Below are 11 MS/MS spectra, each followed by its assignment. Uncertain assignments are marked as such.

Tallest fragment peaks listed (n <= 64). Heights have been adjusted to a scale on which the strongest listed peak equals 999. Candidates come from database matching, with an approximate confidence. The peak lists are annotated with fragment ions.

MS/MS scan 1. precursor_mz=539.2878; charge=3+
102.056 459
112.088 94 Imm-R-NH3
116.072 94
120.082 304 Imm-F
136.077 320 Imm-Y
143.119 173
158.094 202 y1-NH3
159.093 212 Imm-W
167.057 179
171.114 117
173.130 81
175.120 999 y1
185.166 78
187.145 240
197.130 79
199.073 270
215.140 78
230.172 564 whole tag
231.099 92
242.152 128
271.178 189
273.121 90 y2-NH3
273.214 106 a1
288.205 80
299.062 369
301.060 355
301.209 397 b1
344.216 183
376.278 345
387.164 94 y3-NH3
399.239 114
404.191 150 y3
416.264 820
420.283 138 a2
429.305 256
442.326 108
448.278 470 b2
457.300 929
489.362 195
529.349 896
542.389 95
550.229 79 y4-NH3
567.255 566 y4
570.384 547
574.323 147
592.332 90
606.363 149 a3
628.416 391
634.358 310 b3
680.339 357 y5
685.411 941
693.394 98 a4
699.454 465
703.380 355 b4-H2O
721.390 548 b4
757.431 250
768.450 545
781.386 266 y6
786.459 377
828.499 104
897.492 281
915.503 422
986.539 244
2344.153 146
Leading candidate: (tmt)-AFWSLTLYNDR as its M+1 isotope
Assignment confidence: 99%
Order not shown by the fragments: N9-D10

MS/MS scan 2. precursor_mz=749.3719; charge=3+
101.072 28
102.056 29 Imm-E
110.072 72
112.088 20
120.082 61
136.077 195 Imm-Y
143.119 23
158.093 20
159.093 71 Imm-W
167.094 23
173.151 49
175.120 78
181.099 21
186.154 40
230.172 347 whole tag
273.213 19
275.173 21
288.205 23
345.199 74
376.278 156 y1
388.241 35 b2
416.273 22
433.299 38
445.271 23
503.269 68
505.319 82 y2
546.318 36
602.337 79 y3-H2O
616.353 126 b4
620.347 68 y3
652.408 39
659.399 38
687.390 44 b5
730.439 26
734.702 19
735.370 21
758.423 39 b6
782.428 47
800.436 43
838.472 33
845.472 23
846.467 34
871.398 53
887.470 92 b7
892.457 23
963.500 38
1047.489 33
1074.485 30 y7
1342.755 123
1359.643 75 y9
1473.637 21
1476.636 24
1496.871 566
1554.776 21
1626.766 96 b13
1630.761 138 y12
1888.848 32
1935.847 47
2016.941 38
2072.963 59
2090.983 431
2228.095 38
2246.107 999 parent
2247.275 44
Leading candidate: (tmt)-GTIDAAEWVGPYDDEK(tmt) with a sodium ion in place of a proton (+21.982 Da); the site is not settled
Assignment confidence: 90%

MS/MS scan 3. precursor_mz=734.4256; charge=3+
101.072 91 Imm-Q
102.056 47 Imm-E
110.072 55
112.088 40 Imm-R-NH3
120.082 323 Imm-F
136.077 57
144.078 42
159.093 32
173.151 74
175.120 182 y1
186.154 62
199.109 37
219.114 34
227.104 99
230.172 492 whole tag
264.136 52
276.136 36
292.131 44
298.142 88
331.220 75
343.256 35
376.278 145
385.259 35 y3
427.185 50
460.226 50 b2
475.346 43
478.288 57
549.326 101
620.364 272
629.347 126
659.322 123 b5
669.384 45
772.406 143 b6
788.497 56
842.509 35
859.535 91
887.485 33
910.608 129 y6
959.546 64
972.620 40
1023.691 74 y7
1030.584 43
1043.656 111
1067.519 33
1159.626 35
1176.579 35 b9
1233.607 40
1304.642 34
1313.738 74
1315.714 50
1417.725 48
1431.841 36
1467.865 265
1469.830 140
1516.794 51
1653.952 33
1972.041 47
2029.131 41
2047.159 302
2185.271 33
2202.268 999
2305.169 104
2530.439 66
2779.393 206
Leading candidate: (tmt)-DDAAGLFQELPAK(tmt)PLR as its M+2 isotope
Assignment confidence: 90%
Order not shown by the fragments: D1-D2, A3-G5, F7-E9, P11-K13, P14-L15

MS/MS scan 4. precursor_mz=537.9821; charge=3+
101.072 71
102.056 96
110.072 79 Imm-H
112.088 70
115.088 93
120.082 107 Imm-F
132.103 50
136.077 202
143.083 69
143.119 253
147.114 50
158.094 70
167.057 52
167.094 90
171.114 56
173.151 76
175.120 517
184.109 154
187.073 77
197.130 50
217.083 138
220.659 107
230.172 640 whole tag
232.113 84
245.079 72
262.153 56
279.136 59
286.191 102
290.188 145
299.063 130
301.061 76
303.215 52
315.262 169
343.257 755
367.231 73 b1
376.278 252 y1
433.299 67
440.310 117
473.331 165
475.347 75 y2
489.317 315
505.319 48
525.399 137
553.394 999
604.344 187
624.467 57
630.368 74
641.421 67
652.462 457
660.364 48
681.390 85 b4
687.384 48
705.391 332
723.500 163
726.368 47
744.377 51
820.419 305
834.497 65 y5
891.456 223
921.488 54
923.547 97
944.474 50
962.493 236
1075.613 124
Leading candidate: (tmt)-HLSNPPFDVK(tmt)
Assignment confidence: 55%

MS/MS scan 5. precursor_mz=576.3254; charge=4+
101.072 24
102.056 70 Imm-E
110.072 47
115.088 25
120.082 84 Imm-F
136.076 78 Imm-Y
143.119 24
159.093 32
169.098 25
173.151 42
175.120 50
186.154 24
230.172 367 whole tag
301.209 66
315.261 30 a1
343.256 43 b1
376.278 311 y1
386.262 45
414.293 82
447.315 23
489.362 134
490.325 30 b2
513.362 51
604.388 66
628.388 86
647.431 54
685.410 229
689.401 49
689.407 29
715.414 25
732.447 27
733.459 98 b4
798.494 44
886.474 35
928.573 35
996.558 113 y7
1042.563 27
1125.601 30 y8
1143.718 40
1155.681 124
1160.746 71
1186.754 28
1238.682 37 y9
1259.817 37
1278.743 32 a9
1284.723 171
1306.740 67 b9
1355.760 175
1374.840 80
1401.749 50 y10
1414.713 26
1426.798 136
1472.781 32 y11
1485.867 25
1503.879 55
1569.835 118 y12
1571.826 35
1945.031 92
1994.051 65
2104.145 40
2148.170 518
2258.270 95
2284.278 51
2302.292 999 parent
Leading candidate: (tmt)-IFSRPAYIEALTPSEK(tmt) with a sodium ion in place of a proton (+21.982 Da); the site is not settled
Assignment confidence: 90%

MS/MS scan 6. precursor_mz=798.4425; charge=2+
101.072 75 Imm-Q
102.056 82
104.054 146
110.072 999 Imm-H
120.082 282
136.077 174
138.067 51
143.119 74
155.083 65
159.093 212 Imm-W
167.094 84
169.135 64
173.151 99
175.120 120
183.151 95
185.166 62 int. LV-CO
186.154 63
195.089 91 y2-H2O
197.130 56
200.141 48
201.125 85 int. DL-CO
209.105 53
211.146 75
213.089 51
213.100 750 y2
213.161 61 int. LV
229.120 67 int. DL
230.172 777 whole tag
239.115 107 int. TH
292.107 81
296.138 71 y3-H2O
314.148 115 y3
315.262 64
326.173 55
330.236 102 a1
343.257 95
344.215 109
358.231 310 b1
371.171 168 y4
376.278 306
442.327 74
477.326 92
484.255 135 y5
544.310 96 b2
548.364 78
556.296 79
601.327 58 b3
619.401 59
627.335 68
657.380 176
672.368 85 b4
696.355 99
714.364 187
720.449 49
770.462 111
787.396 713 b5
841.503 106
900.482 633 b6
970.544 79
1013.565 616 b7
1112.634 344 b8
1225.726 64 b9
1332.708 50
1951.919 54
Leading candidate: (tmt)-QWGADLLVIGTHG
Assignment confidence: 99%
Precursor mass error: +2.1 ppm | Order not shown by the fragments: H12-G13

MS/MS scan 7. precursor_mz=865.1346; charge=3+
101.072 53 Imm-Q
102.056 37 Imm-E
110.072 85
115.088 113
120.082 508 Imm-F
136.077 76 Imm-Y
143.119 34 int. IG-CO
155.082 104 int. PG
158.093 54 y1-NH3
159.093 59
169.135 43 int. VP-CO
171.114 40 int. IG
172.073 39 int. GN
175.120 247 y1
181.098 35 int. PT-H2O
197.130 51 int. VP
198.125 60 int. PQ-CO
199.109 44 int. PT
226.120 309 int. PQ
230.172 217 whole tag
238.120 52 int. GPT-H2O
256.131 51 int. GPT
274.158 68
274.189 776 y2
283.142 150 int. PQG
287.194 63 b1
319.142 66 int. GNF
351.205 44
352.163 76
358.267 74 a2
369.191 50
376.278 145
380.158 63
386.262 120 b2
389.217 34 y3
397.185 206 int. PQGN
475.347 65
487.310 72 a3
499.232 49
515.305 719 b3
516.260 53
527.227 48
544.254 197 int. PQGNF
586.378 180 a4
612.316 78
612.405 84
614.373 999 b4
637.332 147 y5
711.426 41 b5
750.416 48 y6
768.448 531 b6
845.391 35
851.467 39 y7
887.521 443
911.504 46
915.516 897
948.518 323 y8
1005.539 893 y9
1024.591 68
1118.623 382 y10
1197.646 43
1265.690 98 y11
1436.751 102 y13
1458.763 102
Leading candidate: (tmt)-GVEVPGYPQGNFIGPTIFTDVR as its M+1 isotope
Assignment confidence: 90%
Order not shown by the fragments: Y7-Q9, G10-N11, F18-T19

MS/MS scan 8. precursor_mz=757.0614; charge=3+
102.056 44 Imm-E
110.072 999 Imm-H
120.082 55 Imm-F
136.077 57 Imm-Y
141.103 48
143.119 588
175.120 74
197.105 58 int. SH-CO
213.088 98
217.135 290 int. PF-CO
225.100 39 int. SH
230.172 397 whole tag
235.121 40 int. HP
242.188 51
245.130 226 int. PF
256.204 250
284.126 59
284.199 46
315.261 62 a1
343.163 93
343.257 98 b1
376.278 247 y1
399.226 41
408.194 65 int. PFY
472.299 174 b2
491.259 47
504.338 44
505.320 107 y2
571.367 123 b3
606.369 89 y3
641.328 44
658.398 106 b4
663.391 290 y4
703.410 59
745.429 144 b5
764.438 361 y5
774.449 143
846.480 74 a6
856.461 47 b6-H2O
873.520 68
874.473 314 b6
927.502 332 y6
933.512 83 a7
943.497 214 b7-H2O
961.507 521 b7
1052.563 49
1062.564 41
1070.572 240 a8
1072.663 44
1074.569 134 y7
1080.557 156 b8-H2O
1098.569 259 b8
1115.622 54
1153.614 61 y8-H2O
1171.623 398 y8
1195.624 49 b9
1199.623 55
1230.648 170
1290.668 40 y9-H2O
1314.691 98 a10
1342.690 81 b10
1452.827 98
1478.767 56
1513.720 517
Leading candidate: (tmt)-IEVSSESHPFYTGTQ(deam)K(tmt)
Assignment confidence: 98%
Precursor mass error: -2.5 ppm | Order not shown by the fragments: none

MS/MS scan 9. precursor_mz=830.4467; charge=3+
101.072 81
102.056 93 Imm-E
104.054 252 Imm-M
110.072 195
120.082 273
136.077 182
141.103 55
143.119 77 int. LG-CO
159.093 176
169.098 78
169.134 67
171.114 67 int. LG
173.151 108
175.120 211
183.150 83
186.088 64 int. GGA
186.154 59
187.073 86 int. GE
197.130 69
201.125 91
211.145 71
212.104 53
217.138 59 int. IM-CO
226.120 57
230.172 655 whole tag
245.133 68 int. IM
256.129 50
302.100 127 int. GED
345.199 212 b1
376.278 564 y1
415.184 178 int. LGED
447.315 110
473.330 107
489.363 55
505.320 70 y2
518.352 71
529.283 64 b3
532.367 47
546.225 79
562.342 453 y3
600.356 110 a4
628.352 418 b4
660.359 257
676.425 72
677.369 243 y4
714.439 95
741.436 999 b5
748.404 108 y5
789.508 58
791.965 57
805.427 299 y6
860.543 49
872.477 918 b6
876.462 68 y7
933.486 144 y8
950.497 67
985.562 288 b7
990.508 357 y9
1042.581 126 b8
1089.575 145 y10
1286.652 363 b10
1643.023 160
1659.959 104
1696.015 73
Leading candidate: (tmt)-DPSVIMLGEDIVGGAGADGEK(tmt) as its M+1 isotope
Assignment confidence: 90%
Order not shown by the fragments: P2-S3, E9-D10

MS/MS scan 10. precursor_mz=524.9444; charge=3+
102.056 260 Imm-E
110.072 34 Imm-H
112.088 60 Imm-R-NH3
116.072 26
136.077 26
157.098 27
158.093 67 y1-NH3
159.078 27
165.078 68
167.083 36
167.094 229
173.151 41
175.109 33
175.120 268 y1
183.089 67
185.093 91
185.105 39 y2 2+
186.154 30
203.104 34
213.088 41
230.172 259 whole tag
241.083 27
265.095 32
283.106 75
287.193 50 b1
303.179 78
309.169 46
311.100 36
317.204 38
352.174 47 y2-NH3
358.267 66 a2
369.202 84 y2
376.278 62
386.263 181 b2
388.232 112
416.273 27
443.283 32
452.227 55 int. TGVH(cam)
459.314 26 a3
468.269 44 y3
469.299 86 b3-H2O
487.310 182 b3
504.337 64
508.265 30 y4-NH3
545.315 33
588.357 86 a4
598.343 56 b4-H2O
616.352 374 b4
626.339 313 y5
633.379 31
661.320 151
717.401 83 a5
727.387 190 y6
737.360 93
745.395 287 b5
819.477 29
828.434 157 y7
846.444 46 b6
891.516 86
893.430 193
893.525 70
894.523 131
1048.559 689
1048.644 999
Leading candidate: (tmt)-GVTEETTTGVH(cam)R
Assignment confidence: 90%
Precursor mass error: +0.5 ppm | Order not shown by the fragments: T8-G9

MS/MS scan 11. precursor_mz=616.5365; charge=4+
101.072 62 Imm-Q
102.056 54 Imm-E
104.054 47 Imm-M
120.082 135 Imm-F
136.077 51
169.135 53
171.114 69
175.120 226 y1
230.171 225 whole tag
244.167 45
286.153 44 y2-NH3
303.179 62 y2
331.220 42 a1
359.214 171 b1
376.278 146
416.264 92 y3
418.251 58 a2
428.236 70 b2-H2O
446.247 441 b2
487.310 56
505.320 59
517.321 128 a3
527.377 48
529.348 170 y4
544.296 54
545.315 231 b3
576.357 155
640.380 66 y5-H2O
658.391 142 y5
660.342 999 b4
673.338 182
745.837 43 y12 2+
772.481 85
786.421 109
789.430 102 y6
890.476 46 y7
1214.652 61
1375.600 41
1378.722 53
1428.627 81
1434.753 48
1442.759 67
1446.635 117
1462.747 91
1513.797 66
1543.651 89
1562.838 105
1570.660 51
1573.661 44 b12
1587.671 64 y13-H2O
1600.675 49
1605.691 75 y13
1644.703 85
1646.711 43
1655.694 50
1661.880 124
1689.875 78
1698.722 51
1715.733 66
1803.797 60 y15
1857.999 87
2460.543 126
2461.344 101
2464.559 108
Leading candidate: (tmt)-ESVDPTDAFSEQTMELLQR, carrying a calcium ion in place of two protons (+37.947 Da) at an undetermined site
Assignment confidence: 90%

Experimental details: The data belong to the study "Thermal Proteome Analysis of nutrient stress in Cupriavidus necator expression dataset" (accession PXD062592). Source species: Cupriavidus necator H16. Proteins were proteolysed with trypsin. Mass spectrometer used: Q Exactive. Multiply charged fragments may be listed at their singly charged m/z, since the data were charge-deconvoluted.